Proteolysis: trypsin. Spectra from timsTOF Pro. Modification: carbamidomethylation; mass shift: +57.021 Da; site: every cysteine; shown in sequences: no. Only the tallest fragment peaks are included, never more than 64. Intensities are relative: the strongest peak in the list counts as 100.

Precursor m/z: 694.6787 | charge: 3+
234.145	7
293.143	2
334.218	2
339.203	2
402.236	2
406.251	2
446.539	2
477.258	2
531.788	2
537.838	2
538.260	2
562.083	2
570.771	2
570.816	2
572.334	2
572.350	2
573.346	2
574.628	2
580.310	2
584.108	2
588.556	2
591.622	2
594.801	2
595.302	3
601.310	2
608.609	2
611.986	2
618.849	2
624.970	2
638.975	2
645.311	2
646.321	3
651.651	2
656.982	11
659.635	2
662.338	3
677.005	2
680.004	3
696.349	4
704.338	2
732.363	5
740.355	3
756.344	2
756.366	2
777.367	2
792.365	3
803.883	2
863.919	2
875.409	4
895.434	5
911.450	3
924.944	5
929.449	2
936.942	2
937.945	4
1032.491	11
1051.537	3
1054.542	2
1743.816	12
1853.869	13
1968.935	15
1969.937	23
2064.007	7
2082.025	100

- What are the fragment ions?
  2082.025 precursor | 1969.937 y_17 M+1 | 1968.935 y_17 | 1853.869 y_16-H2O | 1743.816 y_15 | 656.982 y_17+++ | 1032.491 y_9 | 234.145 y_2 | 732.363 y_7 | 895.434 y_8 | 924.944 b_16++ | 875.409 b_15++ | 803.883 y_14++ | 339.203 b_3 | 704.338 y_12++ | 572.334 y_6

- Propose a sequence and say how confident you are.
  LPQHQAFLDHYCAPAVSK (very strong, 99%)